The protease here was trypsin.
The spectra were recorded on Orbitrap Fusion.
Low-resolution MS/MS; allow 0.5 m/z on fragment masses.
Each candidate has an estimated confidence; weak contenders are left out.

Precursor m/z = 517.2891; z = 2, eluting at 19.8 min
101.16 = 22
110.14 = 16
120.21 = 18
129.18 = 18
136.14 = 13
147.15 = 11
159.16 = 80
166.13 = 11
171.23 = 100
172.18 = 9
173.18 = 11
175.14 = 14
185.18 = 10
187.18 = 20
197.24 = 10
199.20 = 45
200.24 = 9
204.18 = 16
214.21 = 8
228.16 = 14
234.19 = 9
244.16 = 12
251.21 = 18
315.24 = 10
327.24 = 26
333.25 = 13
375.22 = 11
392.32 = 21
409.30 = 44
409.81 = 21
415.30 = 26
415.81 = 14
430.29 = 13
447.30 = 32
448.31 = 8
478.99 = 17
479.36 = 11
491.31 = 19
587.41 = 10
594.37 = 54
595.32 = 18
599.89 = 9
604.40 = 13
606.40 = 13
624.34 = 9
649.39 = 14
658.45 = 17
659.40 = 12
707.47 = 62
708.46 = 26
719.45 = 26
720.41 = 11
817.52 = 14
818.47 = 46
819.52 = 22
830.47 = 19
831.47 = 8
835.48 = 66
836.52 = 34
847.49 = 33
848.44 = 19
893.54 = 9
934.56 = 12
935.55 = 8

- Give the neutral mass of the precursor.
  The calculation (m/z − 1.00728) × 2 returns 1032.564 Da.

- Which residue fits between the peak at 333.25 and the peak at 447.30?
  The gap equals 114.05 and corresponds to asparagine (N), which has a residue mass of 114.04.

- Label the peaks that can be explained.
  Imm-F 120.21
y1-H2O 129.18
y1 147.15
a2 171.23
y2-NH3 187.18
b2 199.20
y2 204.18
y3-H2O 315.24
b3 327.24
y3 333.25
y4-NH3 430.29
y4 447.30
y4 13C 448.31
b5 587.41
y5 594.37
y5 13C 595.32
y6 707.47
y6 13C 708.46
y7-H2O 817.52
y7-NH3 818.47
y7-NH3 13C 819.52
b7 830.47
b7 13C 831.47
y7 835.48
y7 13C 836.52
y8 934.56
y8 13C 935.55

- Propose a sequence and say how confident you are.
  {"VVQLFNEGK": "secure"}